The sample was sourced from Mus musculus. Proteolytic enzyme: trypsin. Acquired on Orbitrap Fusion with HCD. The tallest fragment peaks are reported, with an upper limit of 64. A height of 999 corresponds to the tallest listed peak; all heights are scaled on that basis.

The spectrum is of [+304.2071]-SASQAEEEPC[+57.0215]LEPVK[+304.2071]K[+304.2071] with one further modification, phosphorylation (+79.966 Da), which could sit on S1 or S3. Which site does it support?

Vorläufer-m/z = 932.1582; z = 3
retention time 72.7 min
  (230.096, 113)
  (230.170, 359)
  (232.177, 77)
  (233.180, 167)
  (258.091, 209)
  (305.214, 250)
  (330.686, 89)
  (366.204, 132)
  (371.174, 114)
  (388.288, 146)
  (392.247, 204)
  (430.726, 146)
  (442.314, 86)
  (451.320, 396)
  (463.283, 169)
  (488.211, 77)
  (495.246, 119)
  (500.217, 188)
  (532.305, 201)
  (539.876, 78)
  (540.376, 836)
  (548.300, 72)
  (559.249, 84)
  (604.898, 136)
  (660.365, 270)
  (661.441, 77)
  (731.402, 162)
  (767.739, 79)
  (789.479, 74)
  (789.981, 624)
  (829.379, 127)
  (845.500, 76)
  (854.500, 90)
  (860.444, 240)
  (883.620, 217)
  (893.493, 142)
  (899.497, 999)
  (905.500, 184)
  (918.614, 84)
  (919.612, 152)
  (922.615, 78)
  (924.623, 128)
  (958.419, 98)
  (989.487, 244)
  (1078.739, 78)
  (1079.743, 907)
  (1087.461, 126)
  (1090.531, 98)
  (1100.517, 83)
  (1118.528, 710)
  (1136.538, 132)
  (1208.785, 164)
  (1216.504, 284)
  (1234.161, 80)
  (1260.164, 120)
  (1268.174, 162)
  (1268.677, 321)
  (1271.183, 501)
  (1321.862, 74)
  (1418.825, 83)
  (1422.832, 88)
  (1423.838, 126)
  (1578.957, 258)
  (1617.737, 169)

With the modification on S3 there is a fit to b1 at 392.247 and b2 at 463.283; with it on S1 there is not. It sits on S3: [+304.2071]-SAS[+79.9663]QAEEEPC[+57.0215]LEPVK[+304.2071]K[+304.2071].

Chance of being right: 0.98
Peak assignments: 451.320 [y1] | 883.620 [y2] | 442.314 [y2 2+] | 1079.743 [y4] | 540.376 [y4 2+] | 1208.785 [y5] | 604.898 [y5 2+] | 1321.862 [y6] | 661.441 [y6 2+] | 1578.957 [y8] | 789.981 [y8 2+] | 854.500 [y9 2+] | 392.247 [b1] | 463.283 [b2] | 829.379 [b5] | 958.419 [b6] | 1087.461 [b7] | 1216.504 [b8] | 845.500 [y9-H2O 2+] | 532.305 [b3-H3PO4] | 660.365 [b4-H3PO4] | 731.402 [b5-H3PO4] | 860.444 [b6-H3PO4] | 989.487 [b7-H3PO4] | 1118.528 [b8-H3PO4] | 1617.737 [b12-H3PO4] | 899.497 [prec-H3PO4 3+] | 230.096 [int. PC[+57.0215]-CO] | 258.091 [int. PC[+57.0215]] | 371.174 [int. PC[+57.0215]L] | 500.217 [int. EPC[+57.0215]L] | 305.214 [intact tag]